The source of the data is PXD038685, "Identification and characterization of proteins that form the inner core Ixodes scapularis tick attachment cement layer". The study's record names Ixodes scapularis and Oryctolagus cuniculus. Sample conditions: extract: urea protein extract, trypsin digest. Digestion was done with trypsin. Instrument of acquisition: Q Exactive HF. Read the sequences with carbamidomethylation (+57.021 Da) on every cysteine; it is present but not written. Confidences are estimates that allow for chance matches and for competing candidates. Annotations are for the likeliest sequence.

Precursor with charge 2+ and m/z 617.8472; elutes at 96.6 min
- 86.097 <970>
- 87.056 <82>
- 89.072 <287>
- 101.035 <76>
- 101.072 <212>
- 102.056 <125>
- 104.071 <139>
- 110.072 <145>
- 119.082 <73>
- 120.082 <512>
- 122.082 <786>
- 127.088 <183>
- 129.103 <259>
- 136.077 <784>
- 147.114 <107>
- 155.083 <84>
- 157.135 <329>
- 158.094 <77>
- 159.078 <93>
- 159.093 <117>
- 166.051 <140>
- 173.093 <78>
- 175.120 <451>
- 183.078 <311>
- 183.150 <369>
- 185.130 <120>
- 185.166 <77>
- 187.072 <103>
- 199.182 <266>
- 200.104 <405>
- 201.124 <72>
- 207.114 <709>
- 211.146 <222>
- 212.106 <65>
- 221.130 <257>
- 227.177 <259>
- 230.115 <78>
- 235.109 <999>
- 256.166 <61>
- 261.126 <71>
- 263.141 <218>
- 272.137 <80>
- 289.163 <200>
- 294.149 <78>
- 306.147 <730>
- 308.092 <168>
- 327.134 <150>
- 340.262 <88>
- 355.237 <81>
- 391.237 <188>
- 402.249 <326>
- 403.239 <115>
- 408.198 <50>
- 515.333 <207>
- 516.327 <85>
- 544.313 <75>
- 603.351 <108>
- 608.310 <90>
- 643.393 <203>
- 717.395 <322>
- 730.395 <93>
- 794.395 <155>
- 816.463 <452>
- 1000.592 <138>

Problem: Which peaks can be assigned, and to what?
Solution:
- 175.120: y1 +R
- 603.351: y5
- 717.395: y6 +N
- 816.463: y7 +V
- 1000.592: y9 +AI
- 235.109: b2 +YA
- 306.147: b3 +A
- 158.094: y1-NH3
- 272.137: y2-H2O
- 207.114: a2
- 256.166: internal AAI
- 355.237: internal AAIV
- 86.097: imm L/I
- 87.056: imm N
- 136.077: imm Y

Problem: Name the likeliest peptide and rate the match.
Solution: YAAIVNSLLDR (prob. 99%)

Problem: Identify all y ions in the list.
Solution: y1, y5, y6, y7 and y9.